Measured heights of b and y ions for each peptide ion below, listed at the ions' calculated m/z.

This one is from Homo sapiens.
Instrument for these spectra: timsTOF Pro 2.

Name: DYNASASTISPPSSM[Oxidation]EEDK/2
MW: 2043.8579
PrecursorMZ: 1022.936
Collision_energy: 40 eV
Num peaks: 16
393.1405 317 b(3)
464.1776 999 b(4)
551.2096 792 b(5)
622.2467 609 b(6)
709.2787 901 b(7)
754.2924 451 y(6)
810.3264 621 b(8)
923.4105 621 b(9)
938.3771 426 y(8)
1010.4425 658 b(10)
1035.4299 877 y(9)
1122.4619 682 y(10)
1235.5460 439 y(11)
1336.5936 500 y(12)
1525.6475 451 b(15)
1581.6948 378 y(15)

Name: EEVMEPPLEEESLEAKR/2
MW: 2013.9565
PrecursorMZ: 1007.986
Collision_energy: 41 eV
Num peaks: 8
358.1609 827 b(3)
489.2014 796 b(4)
618.2440 999 b(5)
961.4949 827 y(8)
1090.5375 593 y(9)
1300.6743 453 y(11)
1397.7271 328 y(12)
1641.7200 500 b(14)

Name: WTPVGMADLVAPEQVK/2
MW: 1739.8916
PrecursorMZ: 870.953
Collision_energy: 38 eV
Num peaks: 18
288.1343 672 b(2)
484.2554 96 b(4)
541.2769 250 b(5)
600.3351 509 y(5)
671.3723 999 y(6)
672.3174 538 b(6)
743.3545 96 b(7)
770.4407 221 y(7)
858.3815 692 b(8)
883.5247 250 y(8)
971.4655 653 b(9)
998.5517 451 y(9)
1069.5887 355 y(10)
1070.5339 509 b(10)
1141.5710 365 b(11)
1200.6293 538 y(11)
1257.6508 259 y(12)
1453.7720 230 y(14)

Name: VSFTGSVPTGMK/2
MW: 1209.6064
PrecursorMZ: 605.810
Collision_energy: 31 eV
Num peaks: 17
278.1533 104 y(2)
334.1761 90 b(3)
335.1747 75 y(3)
435.2238 185 b(4)
436.2224 64 y(4)
492.2453 109 b(5)
533.2752 508 y(5)
579.2773 76 b(6)
632.3436 163 y(6)
678.3457 53 b(7)
719.3756 252 y(7)
775.3985 10 b(8)
776.3971 961 y(8)
877.4448 999 y(9)
1024.5132 266 y(10)
1064.5081 46 b(11)
1111.5452 244 y(11)